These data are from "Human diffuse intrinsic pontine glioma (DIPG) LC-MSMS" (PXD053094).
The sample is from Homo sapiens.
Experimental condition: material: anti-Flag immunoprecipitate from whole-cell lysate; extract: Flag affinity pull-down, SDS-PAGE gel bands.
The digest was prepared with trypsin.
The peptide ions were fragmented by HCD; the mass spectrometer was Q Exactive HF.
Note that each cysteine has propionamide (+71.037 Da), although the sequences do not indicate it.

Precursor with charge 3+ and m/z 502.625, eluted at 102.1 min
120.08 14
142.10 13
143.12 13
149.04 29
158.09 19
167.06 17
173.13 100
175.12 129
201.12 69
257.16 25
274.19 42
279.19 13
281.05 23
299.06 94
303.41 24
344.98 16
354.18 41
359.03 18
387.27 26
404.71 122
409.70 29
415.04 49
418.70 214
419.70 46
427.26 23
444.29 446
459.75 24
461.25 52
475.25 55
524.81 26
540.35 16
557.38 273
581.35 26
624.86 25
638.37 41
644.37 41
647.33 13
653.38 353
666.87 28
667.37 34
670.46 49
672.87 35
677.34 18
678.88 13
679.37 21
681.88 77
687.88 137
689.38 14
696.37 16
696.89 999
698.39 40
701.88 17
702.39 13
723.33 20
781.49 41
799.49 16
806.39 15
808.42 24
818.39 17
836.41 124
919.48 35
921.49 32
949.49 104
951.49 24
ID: ISGSILNELIGLVR plus a sodium ion in place of a proton (+21.982 Da), site not determined, 90%
Protein: Cullin-associated NEDD8-dissociated protein 1 (CAND1, Q86VP6) | Position in protein: 730-743 | Measured neutral mass: 1504.853 Da
Fragment assignments:
  158.09 y1-NH3
  173.13 a2
  175.12 y1
  201.12 b2
  257.16 y2-NH3
  274.19 y2
  279.19 y5++
  387.27 y3
  427.26 y4-NH3
  444.29 y4
  459.75 y8-NH3++
  524.81 y9++
  540.35 y5-NH3
  557.38 y5
  581.35 y10++
  624.86 y11++
  644.37 y12-H2O++
  653.38 y12++
  667.37 b7-H2O
  670.46 y6
  687.88 y13-H2O++
  696.89 y13++
  808.42 a8
  818.39 b8-H2O
  836.41 b8
  949.49 b9